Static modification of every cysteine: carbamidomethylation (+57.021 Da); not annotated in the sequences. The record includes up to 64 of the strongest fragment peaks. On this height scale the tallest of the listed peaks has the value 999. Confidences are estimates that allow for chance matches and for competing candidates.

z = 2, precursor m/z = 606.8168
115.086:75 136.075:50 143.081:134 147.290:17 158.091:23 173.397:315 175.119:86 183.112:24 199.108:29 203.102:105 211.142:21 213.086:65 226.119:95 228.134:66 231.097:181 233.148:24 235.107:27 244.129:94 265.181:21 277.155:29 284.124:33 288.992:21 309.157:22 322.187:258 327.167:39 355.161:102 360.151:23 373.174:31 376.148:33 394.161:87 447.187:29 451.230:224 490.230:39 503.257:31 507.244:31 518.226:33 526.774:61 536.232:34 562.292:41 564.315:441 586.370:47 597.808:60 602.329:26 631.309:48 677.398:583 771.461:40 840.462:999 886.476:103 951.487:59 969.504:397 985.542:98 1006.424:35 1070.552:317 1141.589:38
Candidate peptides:
1) AATEYLIEFR (confidence 0.99)
PTMs: none; Elemental formula: C56H85N13O17; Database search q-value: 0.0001; Protein: (S)-mandelate dehydrogenase (mdlB1, A0A0D8FUZ0); Residues: 350-359; Neutral mass: 1211.619 Da; Stretches of unproven order: none
Fragment annotation: 840.46 is y6, 677.40 is y5, 564.32 is y4, 969.50 is y7, 1070.55 is y8, 322.19 is y2, 451.23 is y3, 231.10 is internal TE, 143.08 is b2, 203.10 is internal TE-CO, 355.16 is b4-H2O, 226.12 is b3-H2O, 244.13 is b3, 394.16 is internal TEY, 175.12 is y1, 115.09 is a2, 213.09 is internal TE-H2O, 526.77 is y8-H2O 2+, 597.81 is p-H2O 2+, 951.49 is y7-H2O, 136.08 is imm Y, 631.31 is b6-H2O, 562.29 is y9-H2O 2+, 1141.59 is y9, 536.23 is b5, 376.15 is internal TEY-H2O, 518.23 is b5-H2O, 373.17 is b4, 507.24 is internal TEYL, 277.16 is internal YL, 158.09 is y1-NH3

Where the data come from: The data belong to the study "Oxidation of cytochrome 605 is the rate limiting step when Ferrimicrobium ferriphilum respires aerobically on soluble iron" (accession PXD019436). The material is from Ferrimicrobium acidiphilum DSM 19497. The proteins were cleaved with trypsin. Instrument: Orbitrap Fusion, HCD.